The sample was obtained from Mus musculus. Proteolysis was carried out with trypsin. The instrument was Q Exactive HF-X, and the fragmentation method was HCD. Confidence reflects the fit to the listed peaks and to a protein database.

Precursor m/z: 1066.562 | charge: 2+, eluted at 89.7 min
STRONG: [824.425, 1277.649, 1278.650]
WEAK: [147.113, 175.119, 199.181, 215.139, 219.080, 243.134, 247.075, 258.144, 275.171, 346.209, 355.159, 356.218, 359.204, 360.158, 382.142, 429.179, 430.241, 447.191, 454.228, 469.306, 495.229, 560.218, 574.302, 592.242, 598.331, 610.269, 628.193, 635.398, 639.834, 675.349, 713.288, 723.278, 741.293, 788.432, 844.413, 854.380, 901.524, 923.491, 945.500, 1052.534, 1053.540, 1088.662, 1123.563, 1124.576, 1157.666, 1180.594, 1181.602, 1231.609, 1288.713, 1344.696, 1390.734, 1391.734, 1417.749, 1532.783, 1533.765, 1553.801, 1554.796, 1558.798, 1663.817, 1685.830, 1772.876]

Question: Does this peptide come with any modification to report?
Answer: No reportable modification.

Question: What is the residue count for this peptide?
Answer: The peptide has 18 residues.

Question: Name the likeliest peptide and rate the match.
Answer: {"LELIMDEMKQILTPMAQK": 0.99}

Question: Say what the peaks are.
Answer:
* 574.302 = y5
* 243.134 = b2
* 356.218 = b3
* 675.349 = y6
* 346.209 = y3
* 788.432 = y7
* 1663.817 = y14
* 469.306 = b4
* 258.144 = y2-NH3
* 1532.783 = y13
* 215.139 = a2
* 275.171 = y2
* 844.413 = b7
* 1231.609 = b10
* 1344.696 = b11
* 901.524 = y8
* 1157.666 = y10
* 1288.713 = y11
* 945.500 = y16^2
* 1417.749 = y12
* 147.113 = y1
Probably co-isolated: DMISMYLPGAEVPEPAAPSR [z=2] - y1 175.119, b2 247.075, y3 359.204, b3 360.158, y4 430.241, b4 447.191, y6 598.331, b6 741.293, y8 824.425, b7 854.380, y9 923.491, y10 1052.534, y12 1180.594, y13 1277.649, y14 1390.734, y15 1553.801